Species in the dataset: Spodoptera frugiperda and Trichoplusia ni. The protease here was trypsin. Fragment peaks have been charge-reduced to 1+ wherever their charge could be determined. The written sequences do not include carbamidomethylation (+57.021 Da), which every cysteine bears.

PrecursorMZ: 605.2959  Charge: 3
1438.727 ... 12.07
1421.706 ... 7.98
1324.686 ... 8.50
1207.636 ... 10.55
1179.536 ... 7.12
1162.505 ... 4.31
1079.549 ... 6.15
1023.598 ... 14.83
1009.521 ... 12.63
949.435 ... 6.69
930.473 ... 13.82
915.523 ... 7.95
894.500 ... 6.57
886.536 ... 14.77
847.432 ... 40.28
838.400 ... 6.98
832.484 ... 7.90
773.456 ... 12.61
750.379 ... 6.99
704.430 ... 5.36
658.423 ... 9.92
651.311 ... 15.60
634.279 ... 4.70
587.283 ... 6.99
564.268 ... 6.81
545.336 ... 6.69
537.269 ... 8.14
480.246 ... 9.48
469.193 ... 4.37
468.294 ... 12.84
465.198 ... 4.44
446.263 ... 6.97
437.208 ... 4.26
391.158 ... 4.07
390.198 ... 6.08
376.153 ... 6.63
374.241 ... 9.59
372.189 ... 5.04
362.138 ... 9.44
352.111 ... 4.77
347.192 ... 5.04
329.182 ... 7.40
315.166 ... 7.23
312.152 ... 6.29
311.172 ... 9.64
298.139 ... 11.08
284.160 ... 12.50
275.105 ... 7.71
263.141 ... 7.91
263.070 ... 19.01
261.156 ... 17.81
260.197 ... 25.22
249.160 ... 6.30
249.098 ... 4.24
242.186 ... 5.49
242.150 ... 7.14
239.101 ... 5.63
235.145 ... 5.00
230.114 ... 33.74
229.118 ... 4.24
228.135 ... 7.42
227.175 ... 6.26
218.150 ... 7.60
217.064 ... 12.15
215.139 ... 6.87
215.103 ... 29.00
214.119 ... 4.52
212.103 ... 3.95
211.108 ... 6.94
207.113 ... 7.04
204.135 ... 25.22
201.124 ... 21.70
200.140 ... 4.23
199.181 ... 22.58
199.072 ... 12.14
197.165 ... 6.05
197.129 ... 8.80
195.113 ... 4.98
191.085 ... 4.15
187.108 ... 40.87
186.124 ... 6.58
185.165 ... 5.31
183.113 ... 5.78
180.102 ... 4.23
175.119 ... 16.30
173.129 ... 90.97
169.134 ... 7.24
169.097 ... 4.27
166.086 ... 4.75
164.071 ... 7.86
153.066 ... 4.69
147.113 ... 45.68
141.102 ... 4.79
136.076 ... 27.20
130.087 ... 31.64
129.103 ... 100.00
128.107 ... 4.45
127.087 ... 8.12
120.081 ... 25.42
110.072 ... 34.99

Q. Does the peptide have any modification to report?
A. Yes, modified as follows: oxidation on M1.

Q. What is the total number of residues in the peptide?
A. It has 15 residues.

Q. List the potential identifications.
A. M[Oxidation]DLNGDEHIDRLELK (confidence 0.99)

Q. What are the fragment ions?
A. 110.072: imm(H) | 129.103: y1-H2O | 130.087: y1-NH3 | 147.113: y1 | 199.072: b2-CH4SO | 242.186: y2-H2O | 260.197: y2 | 263.070: b2 | 376.153: b3 | 480.246: y12+++ | 658.423: y5 | 773.456: y6 | 886.536: y7 | 1023.598: y8 | 1324.686: y11 | 1421.706: y12-NH3 | 1438.727: y12